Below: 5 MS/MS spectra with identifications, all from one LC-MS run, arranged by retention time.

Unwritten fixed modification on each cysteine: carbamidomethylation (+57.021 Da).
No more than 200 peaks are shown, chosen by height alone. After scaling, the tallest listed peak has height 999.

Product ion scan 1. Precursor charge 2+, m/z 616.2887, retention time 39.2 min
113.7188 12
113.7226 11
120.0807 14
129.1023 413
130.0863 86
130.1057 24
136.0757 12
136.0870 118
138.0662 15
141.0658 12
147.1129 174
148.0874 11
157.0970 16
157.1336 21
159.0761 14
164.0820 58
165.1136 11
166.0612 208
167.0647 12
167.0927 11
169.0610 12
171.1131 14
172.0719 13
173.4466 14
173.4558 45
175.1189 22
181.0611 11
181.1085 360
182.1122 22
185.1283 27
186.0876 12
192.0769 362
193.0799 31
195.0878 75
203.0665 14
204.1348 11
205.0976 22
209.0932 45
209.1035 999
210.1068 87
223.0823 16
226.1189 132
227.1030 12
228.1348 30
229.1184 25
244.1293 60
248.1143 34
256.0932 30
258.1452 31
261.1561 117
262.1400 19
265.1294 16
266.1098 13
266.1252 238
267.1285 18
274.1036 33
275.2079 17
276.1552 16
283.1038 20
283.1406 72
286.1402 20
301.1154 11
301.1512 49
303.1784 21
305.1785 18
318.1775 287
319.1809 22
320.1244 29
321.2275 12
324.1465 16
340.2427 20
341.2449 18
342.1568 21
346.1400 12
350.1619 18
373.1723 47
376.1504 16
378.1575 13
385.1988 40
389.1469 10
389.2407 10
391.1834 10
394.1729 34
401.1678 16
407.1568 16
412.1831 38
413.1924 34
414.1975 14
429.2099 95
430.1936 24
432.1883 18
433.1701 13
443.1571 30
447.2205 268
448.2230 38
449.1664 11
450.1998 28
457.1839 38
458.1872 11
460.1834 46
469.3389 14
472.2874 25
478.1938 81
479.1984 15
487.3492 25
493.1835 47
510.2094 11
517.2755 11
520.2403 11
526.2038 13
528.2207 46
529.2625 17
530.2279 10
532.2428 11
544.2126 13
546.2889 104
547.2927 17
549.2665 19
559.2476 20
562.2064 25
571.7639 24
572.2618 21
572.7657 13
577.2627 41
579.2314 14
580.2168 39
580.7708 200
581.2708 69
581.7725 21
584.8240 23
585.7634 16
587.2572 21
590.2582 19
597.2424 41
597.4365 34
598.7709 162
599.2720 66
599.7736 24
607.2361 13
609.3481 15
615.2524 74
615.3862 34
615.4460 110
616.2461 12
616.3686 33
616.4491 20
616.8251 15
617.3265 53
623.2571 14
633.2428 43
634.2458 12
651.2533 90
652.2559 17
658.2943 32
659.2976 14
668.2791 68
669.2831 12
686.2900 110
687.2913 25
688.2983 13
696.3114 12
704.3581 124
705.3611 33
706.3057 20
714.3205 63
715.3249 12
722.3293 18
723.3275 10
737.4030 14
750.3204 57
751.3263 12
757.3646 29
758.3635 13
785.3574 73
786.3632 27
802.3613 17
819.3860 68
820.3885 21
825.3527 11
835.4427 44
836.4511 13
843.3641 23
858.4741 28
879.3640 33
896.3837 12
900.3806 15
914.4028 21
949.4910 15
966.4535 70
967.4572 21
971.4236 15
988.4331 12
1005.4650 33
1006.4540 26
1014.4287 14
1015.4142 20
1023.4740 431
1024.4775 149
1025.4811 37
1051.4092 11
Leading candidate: AHGFDSAVEGNK (99%)
Neutral mass: 1230.563 Da
Ion assignments: 147.1129 y1+; 261.1561 y2+; 318.1775 y3+; 447.2205 y4+; 546.2889 y5+; 704.3581 y7+; 819.3860 y8+; 966.4535 y9+; 1023.4740 y10+; 580.7708 y11++; 209.1035 b2+; 266.1252 b3+; 413.1924 b4+; 528.2207 b5+; 686.2900 b7+; 785.3574 b8+; 914.4028 b9+; 971.4236 b10+; 129.1023 y1-H2O+; 130.0863 y1-NH3+; 244.1293 y2-NH3+; 301.1512 y3-NH3+; 429.2099 y4-H2O+; 430.1936 y4-NH3+; 529.2625 y5-NH3+; 802.3613 y8-NH3+; 1005.4650 y10-H2O+; 1006.4540 y10-NH3+; 571.7639 y11-H2O++; 248.1143 b3-H2O+; 510.2094 b5-H2O+; 597.2424 b6-H2O+; 668.2791 b7-H2O+; 896.3837 b9-H2O+; 181.1085 a2+; 385.1988 a4+; 658.2943 a7+; 757.3646 a8+; 141.0658 internal SA-H2O; 159.0761 internal SA; 167.0927 internal HG-CO; 171.1131 internal AV; 172.0719 internal GN; 195.0878 internal HG; 203.0665 internal DS; 205.0976 internal GF; 229.1184 internal VE; 256.0932 internal DSA-H2O; 258.1452 internal SAV; 274.1036 internal DSA; 283.1038 internal EGN-H2O; 286.1402 internal VEG; 301.1154 internal EGN; 320.1244 internal GFD; 342.1568 internal HGF; 373.1723 internal DSAV; 407.1568 internal GFDS; 457.1839 internal HGFD; 120.0807 immonium F; 130.1057 y1-H2O+ 13C; 182.1122 a2+ 13C; 210.1068 b2+ 13C; 267.1285 b3+ 13C; 319.1809 y3+ 13C; 414.1975 b4+ 13C; 448.2230 y4+ 13C; 458.1872 internal HGFD 13C; 547.2927 y5+ 13C; 572.2618 y11-H2O++ 13C; 572.7657 y11-H2O++ 13C2; 581.2708 y11++ 13C; 581.7725 y11++ 13C2; 659.2976 a7+ 13C; 669.2831 b7-H2O+ 13C; 687.2913 b7+ 13C; 688.2983 b7+ 13C2; 705.3611 y7+ 13C; 758.3635 a8+ 13C; 786.3632 b8+ 13C; 820.3885 y8+ 13C; 967.4572 y9+ 13C; 1024.4775 y10+ 13C; 1025.4811 y10+ 13C2

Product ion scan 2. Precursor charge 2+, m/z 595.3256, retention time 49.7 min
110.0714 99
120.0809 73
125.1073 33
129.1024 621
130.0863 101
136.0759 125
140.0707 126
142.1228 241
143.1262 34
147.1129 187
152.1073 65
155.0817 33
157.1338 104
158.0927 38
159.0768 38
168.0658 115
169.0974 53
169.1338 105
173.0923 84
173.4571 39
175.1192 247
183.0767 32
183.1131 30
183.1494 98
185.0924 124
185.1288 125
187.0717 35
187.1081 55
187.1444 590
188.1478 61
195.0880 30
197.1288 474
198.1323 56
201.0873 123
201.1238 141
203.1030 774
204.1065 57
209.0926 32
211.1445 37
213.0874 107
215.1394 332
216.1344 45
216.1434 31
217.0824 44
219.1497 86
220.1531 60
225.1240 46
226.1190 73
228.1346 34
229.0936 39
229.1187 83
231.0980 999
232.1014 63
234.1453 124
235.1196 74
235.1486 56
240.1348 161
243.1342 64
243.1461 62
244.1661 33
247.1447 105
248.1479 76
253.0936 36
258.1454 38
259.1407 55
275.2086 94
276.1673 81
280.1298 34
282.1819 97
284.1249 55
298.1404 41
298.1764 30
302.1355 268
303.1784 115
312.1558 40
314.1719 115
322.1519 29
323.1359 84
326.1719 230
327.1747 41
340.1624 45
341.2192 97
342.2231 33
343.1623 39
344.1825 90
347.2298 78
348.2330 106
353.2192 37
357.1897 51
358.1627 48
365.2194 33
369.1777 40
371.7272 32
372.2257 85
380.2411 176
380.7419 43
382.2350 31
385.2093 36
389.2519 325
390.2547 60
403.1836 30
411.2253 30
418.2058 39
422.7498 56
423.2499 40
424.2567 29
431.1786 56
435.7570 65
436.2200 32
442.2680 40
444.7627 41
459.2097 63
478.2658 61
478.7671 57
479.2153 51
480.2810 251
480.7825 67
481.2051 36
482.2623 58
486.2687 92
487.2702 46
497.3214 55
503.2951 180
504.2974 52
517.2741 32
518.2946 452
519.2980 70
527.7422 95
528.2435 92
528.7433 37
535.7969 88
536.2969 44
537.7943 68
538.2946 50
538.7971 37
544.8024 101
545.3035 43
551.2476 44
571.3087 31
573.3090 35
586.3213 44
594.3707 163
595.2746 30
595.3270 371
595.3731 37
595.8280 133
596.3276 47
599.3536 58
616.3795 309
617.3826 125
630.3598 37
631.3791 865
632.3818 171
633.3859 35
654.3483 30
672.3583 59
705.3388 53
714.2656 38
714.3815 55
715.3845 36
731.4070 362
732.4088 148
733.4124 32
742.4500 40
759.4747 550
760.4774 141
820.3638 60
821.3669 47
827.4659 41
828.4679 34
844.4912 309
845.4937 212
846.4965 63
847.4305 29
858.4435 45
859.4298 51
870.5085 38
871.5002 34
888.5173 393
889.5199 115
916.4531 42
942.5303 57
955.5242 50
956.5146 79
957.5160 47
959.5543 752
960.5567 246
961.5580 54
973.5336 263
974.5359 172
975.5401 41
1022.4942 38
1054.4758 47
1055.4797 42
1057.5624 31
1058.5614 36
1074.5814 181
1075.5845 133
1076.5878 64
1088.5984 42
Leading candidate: TEAEKLELTR (99%)
Neutral mass: 1188.637 Da
Ion assignments: 175.1192 y1+; 276.1673 y2+; 389.2519 y3+; 518.2946 y4+; 631.3791 y5+; 759.4747 y6+; 380.2411 y6++; 888.5173 y7+; 444.7627 y7++; 959.5543 y8+; 480.2810 y8++; 1088.5984 y9+; 544.8024 y9++; 231.0980 b2+; 302.1355 b3+; 431.1786 b4+; 672.3583 b6+; 158.0927 y1-NH3+; 259.1407 y2-NH3+; 372.2257 y3-NH3+; 742.4500 y6-NH3+; 371.7272 y6-NH3++; 870.5085 y7-H2O+; 435.7570 y7-H2O++; 942.5303 y8-NH3+; 535.7969 y9-H2O++; 213.0874 b2-H2O+; 284.1249 b3-H2O+; 654.3483 b6-H2O+; 203.1030 a2+; 403.1836 a4+; 586.3213 prec-H2O++; 595.3270 prec++; 173.0923 internal EA-CO; 183.0767 internal EA-H2O; 201.0873 internal EA; 225.1240 internal LE-H2O; 240.1348 internal EK-H2O; 243.1342 internal LE; 258.1454 internal EK; 442.2680 internal AEKL; 204.1065 a2+ 13C; 232.1014 b2+ 13C; 380.7419 y6++ 13C; 390.2547 y3+ 13C; 480.7825 y8++ 13C; 519.2980 y4+ 13C; 536.2969 y9-H2O++ 13C; 545.3035 y9++ 13C; 595.8280 prec++ 13C; 596.3276 prec++ 13C2; 632.3818 y5+ 13C; 633.3859 y5+ 13C2; 760.4774 y6+ 13C; 889.5199 y7+ 13C; 960.5567 y8+ 13C; 961.5580 y8+ 13C2
Probable second peptide in the scan: ITELDLNNKK (2+), giving 147.1129 y1+; 215.1394 b2+; 275.2086 y2+; 344.1825 b3+; 503.2951 y4+; 616.3795 y5+; 731.4070 y6+; 844.4912 y7+; 973.5336 y8+; 1074.5814 y9+

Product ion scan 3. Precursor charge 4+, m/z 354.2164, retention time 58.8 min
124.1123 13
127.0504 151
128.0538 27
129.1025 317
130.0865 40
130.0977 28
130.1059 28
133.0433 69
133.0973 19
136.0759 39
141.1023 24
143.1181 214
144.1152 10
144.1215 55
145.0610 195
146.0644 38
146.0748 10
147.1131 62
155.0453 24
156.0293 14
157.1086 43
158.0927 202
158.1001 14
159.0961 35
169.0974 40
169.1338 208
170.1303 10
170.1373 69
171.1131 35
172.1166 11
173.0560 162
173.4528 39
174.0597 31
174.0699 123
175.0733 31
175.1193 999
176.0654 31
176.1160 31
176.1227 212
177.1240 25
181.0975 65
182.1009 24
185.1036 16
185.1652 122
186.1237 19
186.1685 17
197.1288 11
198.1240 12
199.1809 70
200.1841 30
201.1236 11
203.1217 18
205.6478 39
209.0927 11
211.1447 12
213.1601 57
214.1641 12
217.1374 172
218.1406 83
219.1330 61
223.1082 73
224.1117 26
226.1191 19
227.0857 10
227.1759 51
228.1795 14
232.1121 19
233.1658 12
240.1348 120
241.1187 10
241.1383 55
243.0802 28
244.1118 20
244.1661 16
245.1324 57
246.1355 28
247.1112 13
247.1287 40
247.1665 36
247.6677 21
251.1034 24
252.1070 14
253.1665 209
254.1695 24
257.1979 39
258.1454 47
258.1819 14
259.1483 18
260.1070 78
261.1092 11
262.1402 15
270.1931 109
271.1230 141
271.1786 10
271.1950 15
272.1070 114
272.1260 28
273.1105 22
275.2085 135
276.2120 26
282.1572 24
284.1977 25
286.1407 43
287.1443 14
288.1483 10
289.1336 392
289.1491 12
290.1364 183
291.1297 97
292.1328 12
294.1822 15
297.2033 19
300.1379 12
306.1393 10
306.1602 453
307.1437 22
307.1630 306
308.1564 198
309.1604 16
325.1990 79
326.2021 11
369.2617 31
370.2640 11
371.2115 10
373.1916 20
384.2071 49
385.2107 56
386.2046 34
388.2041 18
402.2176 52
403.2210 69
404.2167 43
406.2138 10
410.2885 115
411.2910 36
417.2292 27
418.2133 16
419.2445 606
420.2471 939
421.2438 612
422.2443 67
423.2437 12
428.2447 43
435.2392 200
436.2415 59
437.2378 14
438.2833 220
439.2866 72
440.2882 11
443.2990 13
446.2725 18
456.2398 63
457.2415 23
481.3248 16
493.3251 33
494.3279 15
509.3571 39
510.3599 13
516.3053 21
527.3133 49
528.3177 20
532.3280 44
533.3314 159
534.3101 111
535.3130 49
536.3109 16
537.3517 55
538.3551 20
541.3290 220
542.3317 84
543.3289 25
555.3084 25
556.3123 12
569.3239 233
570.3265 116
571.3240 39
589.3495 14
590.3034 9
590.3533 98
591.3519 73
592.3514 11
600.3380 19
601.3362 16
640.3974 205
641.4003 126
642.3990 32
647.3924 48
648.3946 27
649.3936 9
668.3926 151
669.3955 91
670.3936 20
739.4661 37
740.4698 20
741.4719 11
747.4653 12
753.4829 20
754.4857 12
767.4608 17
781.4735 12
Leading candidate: VIRPAMVIVCKK (90%)
Neutral mass: 1412.836 Da
Ion assignments: 147.1131 y1+; 275.2085 y2+; 435.2392 y3+; 534.3101 y4+; 647.3924 y5+; 213.1601 b2+; 369.2617 b3+; 537.3517 b5+; 668.3926 b6+; 767.4608 b7+; 129.1025 y1-H2O+; 130.0865 y1-NH3+; 257.1979 y2-H2O+; 258.1819 y2-NH3+; 417.2292 y3-H2O+; 418.2133 y3-NH3+; 185.1652 a2+; 509.3571 a5+; 640.3974 a6+; 739.4661 a7+; 133.0433 immonium C(cam); 130.1059 y1-H2O+ 13C; 186.1685 a2+ 13C; 214.1641 b2+ 13C; 276.2120 y2+ 13C; 370.2640 b3+ 13C; 436.2415 y3+ 13C; 510.3599 a5+ 13C; 535.3130 y4+ 13C; 538.3551 b5+ 13C; 641.4003 a6+ 13C; 642.3990 a6+ 13C2; 648.3946 y5+ 13C; 649.3936 y5+ 13C2; 669.3955 b6+ 13C; 670.3936 b6+ 13C2; 740.4698 a7+ 13C; 741.4719 a7+ 13C2

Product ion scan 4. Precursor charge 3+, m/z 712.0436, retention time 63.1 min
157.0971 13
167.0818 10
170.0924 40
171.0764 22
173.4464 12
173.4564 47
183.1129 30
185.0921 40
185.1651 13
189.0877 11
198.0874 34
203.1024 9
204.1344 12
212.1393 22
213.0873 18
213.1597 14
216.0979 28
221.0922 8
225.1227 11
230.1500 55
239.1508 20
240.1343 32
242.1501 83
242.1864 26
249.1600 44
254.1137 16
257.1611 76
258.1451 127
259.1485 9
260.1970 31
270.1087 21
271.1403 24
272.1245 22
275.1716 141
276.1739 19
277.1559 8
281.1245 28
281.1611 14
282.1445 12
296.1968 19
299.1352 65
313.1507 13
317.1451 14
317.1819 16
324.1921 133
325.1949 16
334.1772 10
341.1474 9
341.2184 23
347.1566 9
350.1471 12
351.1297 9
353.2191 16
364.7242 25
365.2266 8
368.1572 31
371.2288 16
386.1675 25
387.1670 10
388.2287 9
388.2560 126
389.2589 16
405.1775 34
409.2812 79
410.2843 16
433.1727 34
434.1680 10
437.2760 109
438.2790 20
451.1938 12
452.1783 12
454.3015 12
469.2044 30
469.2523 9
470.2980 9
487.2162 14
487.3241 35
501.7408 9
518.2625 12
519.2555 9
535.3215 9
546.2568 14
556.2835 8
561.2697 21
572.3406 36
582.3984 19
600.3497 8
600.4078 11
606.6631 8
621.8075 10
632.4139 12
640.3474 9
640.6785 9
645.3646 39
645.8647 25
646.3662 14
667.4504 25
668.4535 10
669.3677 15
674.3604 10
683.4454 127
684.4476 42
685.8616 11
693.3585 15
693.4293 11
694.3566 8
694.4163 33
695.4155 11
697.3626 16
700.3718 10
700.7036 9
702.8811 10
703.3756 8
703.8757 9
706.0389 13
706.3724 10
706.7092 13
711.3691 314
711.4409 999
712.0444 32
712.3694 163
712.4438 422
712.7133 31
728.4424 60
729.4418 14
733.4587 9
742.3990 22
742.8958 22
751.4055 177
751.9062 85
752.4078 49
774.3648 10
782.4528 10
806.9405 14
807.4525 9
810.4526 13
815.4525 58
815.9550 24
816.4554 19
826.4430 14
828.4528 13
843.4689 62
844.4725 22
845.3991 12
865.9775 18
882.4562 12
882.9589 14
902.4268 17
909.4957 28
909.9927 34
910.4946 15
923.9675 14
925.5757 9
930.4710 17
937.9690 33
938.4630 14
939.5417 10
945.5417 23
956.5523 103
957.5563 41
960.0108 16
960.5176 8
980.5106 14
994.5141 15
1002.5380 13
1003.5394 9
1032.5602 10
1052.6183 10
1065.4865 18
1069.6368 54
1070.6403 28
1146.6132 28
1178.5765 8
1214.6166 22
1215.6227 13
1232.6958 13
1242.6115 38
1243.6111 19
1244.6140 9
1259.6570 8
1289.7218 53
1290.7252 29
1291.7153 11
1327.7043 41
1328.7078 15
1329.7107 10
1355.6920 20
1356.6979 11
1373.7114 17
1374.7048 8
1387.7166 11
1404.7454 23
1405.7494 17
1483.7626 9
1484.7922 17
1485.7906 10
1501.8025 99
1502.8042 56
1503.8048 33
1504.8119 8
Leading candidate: GGTTSTKPDGYLLDRPSQLK (99%)
Neutral mass: 2133.109 Da
Ion assignments: 260.1970 y2+; 388.2560 y3+; 572.3406 y5+; 728.4424 y6+; 364.7242 y6++; 843.4689 y7+; 956.5523 y8+; 1069.6368 y9+; 535.3215 y9++; 1232.6958 y10+; 1289.7218 y11+; 645.3646 y11++; 1404.7454 y12+; 702.8811 y12++; 1501.8025 y13+; 751.4055 y13++; 815.4525 y14++; 865.9775 y15++; 909.4957 y16++; 960.0108 y17++; 640.3474 y17+++; 216.0979 b3+; 317.1451 b4+; 845.3991 b9+; 902.4268 b10+; 1065.4865 b11+; 1178.5765 b12+; 937.9690 b18++; 994.5141 b19++; 242.1864 y2-H2O+; 371.2288 y3-NH3+; 826.4430 y7-NH3+; 1052.6183 y9-NH3+; 1387.7166 y12-NH3+; 742.3990 y13-H2O++; 742.8958 y13-NH3++; 806.9405 y14-NH3++; 198.0874 b3-H2O+; 299.1352 b4-H2O+; 386.1675 b5-H2O+; 487.2162 b6-H2O+; 706.0389 prec-H2O+++; 712.0444 prec+++; 270.1087 internal PDG; 313.1507 internal PSQ; 317.1819 internal STK; 334.1772 internal GYL; 347.1566 internal GTTS; 433.1727 internal PDGY; 469.2523 internal RPSQ; 546.2568 internal PDGYL; 365.2266 y6++ 13C; 387.1670 b5-H2O+ 13C; 389.2589 y3+ 13C; 640.6785 y17+++ 13C; 645.8647 y11++ 13C; 646.3662 y11++ 13C2; 706.3724 prec-H2O+++ 13C; 706.7092 prec-H2O+++ 13C2; 729.4418 y6+ 13C; 751.9062 y13++ 13C; 752.4078 y13++ 13C2; 815.9550 y14++ 13C; 816.4554 y14++ 13C2; 844.4725 y7+ 13C; 909.9927 y16++ 13C; 910.4946 y16++ 13C2; 938.4630 b18++ 13C; 957.5563 y8+ 13C; 960.5176 y17++ 13C; 1070.6403 y9+ 13C; 1290.7252 y11+ 13C; 1405.7494 y12+ 13C; 1502.8042 y13+ 13C; 1503.8048 y13+ 13C2; 1504.8119 y13+ 13C3

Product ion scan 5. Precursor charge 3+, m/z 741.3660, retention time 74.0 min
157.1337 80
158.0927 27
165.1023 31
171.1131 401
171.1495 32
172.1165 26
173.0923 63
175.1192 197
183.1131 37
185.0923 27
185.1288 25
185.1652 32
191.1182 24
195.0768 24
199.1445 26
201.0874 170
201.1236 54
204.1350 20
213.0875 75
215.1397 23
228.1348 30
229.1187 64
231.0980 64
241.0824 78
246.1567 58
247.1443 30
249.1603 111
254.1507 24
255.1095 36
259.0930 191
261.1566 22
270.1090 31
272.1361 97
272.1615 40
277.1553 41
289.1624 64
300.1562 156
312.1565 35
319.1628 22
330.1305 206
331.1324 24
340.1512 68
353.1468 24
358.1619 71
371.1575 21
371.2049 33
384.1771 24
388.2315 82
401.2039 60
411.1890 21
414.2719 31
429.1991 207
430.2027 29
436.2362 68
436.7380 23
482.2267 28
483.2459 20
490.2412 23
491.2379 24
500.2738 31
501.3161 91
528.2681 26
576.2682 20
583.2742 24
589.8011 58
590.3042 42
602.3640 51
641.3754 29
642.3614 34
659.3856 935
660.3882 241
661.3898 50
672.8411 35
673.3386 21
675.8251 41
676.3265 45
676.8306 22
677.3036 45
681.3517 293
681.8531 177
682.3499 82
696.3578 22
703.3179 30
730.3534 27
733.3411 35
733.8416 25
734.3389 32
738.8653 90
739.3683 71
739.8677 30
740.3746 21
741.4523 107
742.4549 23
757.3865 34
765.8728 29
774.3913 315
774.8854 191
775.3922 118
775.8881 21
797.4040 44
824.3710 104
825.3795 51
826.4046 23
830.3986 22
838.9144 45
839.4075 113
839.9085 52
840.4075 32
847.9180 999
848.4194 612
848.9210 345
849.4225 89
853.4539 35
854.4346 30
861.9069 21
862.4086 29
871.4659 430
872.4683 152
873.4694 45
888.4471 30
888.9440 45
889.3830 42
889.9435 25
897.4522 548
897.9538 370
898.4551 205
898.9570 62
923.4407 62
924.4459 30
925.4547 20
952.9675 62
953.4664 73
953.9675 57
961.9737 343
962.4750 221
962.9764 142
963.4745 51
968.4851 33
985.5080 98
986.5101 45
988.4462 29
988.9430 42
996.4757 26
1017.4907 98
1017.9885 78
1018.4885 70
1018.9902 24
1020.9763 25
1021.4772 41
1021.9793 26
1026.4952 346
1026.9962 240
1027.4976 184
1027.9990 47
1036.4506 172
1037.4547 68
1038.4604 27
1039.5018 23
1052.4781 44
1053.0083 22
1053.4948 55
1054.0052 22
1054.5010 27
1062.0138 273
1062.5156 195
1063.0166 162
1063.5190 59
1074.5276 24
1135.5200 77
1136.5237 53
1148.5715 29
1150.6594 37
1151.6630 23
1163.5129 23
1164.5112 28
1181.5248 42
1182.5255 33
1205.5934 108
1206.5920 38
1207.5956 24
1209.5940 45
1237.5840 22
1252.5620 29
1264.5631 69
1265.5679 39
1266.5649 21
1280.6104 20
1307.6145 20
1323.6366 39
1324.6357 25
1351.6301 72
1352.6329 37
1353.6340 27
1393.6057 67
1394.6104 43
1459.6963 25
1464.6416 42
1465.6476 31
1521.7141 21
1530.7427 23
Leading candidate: VAEEVFADRGYNPDGTLVNR (99%)
Neutral mass: 2221.076 Da
Ion assignments: 175.1192 y1+; 289.1624 y2+; 388.2315 y3+; 501.3161 y4+; 602.3640 y5+; 659.3856 y6+; 871.4659 y8+; 436.2362 y8++; 985.5080 y9+; 1148.5715 y10+; 1205.5934 y11+; 681.3517 y12++; 738.8653 y13++; 847.9180 y15++; 897.4522 y16++; 961.9737 y17++; 1026.4952 y18++; 1062.0138 y19++; 171.1131 b2+; 300.1562 b3+; 429.1991 b4+; 528.2681 b5+; 1074.5276 b10+; 1237.5840 b11+; 1351.6301 b12+; 158.0927 y1-NH3+; 272.1361 y2-NH3+; 371.2049 y3-NH3+; 641.3754 y6-H2O+; 642.3614 y6-NH3+; 757.3865 y7-NH3+; 853.4539 y8-H2O+; 854.4346 y8-NH3+; 968.4851 y9-NH3+; 672.8411 y12-NH3++; 1459.6963 y13-NH3+; 730.3534 y13-NH3++; 1530.7427 y14-NH3+; 765.8728 y14-NH3++; 838.9144 y15-H2O++; 839.4075 y15-NH3++; 888.4471 y16-H2O++; 888.9440 y16-NH3++; 952.9675 y17-H2O++; 1053.0083 y19-H2O++; 1053.4948 y19-NH3++; 411.1890 b4-H2O+; 272.1615 a3+; 401.2039 a4+; 500.2738 a5+; 1209.5940 a11+; 1323.6366 a12+; 173.0923 internal AE-CO; 185.0923 internal PD-CO; 201.0874 internal AE; 201.1236 internal EV-CO; 213.0875 internal PD; 215.1397 internal TL; 229.1187 internal EV; 231.0980 internal EE-CO; 241.0824 internal EE-H2O; 247.1443 internal VF; 259.0930 internal EE; 270.1090 internal PDG; 330.1305 internal AEE; 340.1512 internal EEV-H2O; 358.1619 internal EEV; 371.1575 internal PDGT; 490.2412 internal FADR; 491.2379 internal RGYN; 172.1165 b2+ 13C; 331.1324 internal AEE 13C; 430.2027 b4+ 13C; 436.7380 y8++ 13C; 660.3882 y6+ 13C; 661.3898 y6+ 13C2; 673.3386 y12-NH3++ 13C; 681.8531 y12++ 13C; 682.3499 y12++ 13C2; 739.3683 y13++ 13C; 739.8677 y13++ 13C2; 740.3746 y13++ 13C3; 839.9085 y15-NH3++ 13C; 840.4075 y15-NH3++ 13C2; 848.4194 y15++ 13C; 848.9210 y15++ 13C2; 849.4225 y15++ 13C3; 872.4683 y8+ 13C; 873.4694 y8+ 13C2; 897.9538 y16++ 13C; 898.4551 y16++ 13C2; 898.9570 y16++ 13C3; 953.4664 y17-H2O++ 13C; 953.9675 y17-H2O++ 13C2; 962.4750 y17++ 13C; 962.9764 y17++ 13C2; 963.4745 y17++ 13C3; 986.5101 y9+ 13C; 1026.9962 y18++ 13C; 1027.4976 y18++ 13C2; 1027.9990 y18++ 13C3; 1054.0052 y19-NH3++ 13C; 1054.5010 y19-NH3++ 13C2; 1062.5156 y19++ 13C; 1063.0166 y19++ 13C2; 1063.5190 y19++ 13C3; 1206.5920 y11+ 13C; 1207.5956 y11+ 13C2; 1324.6357 a12+ 13C; 1352.6329 b12+ 13C; 1353.6340 b12+ 13C2

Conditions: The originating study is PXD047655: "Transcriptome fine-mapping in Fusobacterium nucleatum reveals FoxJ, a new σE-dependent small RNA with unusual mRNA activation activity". Sample source (organism): Fusobacterium nucleatum subsp. nucleatum ATCC 23726. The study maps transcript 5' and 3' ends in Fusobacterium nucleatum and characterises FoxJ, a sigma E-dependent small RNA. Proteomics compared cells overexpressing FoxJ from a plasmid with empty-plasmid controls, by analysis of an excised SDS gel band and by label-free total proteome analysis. Sample conditions: strain: ATCC 23726; material: cells; genome: NZ_CP028109.1. Proteins were proteolysed with trypsin. Note that the data were acquired on Orbitrap Fusion with HCD fragmentation.